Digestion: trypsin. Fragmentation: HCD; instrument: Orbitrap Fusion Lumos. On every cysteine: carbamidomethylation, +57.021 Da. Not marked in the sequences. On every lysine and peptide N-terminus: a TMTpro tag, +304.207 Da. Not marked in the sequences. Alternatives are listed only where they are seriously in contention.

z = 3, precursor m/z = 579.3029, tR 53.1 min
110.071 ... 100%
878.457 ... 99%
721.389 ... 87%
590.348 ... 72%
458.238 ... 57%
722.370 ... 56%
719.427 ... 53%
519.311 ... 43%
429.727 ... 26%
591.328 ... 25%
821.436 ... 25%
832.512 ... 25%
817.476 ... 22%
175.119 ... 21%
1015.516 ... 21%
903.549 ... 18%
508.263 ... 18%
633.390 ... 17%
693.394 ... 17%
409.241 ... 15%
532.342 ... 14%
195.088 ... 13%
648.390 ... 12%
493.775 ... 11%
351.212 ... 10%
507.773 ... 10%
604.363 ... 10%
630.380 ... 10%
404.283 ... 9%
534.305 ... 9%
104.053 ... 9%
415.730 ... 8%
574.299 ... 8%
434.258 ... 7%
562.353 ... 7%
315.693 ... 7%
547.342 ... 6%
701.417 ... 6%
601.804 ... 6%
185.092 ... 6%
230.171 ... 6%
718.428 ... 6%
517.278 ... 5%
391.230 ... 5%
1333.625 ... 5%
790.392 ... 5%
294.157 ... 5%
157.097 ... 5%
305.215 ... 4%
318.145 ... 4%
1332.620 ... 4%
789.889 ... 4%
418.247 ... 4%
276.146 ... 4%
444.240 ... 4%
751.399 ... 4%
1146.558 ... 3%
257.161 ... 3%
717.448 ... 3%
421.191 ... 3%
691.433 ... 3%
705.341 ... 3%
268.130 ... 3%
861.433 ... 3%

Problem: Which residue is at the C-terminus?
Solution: R = arginine.

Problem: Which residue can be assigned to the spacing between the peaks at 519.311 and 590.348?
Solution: The spacing comes out at 71.037. That corresponds to alanine (A), residue mass 71.037.

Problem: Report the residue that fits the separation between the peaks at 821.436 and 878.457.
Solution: The residue matching the gap of 57.021 is glycine (G), residue mass 57.021.

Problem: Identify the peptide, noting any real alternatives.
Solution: VDAMHGVMGPYVR
Confidence: 99%

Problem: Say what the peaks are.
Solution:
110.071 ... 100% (imm H)
878.457 ... 99% (y(8))
721.389 ... 87% (b(4))
590.348 ... 72% (b(3))
458.238 ... 57% (b(6)^2+)
722.370 ... 56% (y(6))
719.427 ... 53% (?)
519.311 ... 43% (b(2))
429.727 ... 26% (b(5)^2+)
591.328 ... 25% (y(5))
821.436 ... 25% (y(7))
832.512 ... 25% (?)
817.476 ... 22% (?)
175.119 ... 21% (y(1))
1015.516 ... 21% (y(9))
903.549 ... 18% (?)
508.263 ... 18% (y(9)^2+)
633.390 ... 17% (?)
693.394 ... 17% (a(4))
409.241 ... 15% (?)
532.342 ... 14% (?)
195.088 ... 13% (HG internal)
648.390 ... 12% (?)
493.775 ... 11% (?)
351.212 ... 10% (?)
507.773 ... 10% (b(7)^2+)
604.363 ... 10% (?)
630.380 ... 10% (?)
404.283 ... 9% (b(1))
534.305 ... 9% (y(4))
104.053 ... 9% (imm M)
415.730 ... 8% (?)
574.299 ... 8% (y(5)-17)
434.258 ... 7% (?)
562.353 ... 7% (a(3))
315.693 ... 7% (?)
547.342 ... 6% (?)
701.417 ... 6% (?)
601.804 ... 6% (b(9)^2+)
185.092 ... 6% (?)
230.171 ... 6% (?)
718.428 ... 6% (?)
517.278 ... 5% (y(4)-17)
391.230 ... 5% (?)
1333.625 ... 5% (y(12) 13C)
790.392 ... 5% (?)
294.157 ... 5% (HGV internal)
157.097 ... 5% (GV internal)
305.215 ... 4% (whole tag)
318.145 ... 4% (GPY internal)
1332.620 ... 4% (y(12))
789.889 ... 4% (?)
418.247 ... 4% (?)
276.146 ... 4% (?)
444.240 ... 4% (?)
751.399 ... 4% (?)
1146.558 ... 3% (y(10))
257.161 ... 3% (y(2)-17)
717.448 ... 3% (?)
421.191 ... 3% (?)
691.433 ... 3% (?)
705.341 ... 3% (y(6)-17)
268.130 ... 3% (?)
861.433 ... 3% (y(8)-17)

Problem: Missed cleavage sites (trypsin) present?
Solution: No missed cleavages.